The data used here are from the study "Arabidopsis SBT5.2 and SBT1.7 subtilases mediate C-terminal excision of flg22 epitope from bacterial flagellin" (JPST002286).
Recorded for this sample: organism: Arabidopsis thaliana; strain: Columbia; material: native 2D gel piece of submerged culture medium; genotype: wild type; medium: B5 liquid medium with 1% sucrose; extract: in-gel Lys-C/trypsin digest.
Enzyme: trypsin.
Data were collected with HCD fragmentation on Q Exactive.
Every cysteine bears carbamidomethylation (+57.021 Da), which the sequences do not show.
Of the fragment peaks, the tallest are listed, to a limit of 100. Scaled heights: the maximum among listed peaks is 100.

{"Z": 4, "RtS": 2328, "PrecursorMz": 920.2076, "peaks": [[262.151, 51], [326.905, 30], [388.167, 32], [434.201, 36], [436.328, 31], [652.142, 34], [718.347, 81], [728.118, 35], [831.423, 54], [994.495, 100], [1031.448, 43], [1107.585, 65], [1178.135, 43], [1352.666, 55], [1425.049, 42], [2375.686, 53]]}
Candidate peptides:
  QWPTKPQIAAVGSCCLVGVICGGMLYIANVGDSR (60%)
  something else (40%)
Identified fragments: y2 (262.151), y4 (434.201), y7 (718.347), y8 (831.423), y9 (994.495), y10 (1107.585), y13 (1352.666), int ICGG (388.167)